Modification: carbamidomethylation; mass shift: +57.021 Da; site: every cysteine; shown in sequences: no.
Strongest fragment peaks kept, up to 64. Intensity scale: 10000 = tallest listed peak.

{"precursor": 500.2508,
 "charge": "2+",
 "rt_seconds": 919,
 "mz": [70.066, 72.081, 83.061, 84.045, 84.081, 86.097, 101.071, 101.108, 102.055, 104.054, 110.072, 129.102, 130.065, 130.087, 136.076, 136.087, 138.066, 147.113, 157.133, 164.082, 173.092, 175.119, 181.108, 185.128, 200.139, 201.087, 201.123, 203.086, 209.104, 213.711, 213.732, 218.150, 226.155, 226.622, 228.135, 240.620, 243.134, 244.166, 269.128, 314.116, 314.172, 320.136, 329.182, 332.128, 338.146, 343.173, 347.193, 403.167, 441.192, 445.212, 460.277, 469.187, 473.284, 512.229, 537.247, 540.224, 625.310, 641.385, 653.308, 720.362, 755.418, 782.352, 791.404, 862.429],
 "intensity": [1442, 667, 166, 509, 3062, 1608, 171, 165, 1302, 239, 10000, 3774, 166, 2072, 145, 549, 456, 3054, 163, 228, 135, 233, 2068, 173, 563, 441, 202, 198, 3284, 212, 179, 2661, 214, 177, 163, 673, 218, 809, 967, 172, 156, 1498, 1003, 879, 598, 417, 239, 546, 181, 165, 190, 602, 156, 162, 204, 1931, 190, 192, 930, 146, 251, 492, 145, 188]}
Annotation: no assignments
Proposed peptide: unknown

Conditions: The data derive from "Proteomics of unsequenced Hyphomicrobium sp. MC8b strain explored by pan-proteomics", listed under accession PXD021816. Organism(s): Hyphomicrobium sp. MC8b. The sample: strain: MC8b; material: cells; medium: mineral minimal medium; time: exponential phase; genome: PRJEB40967. The peptides result from digestion with trypsin. Which instrument? Q Exactive HF.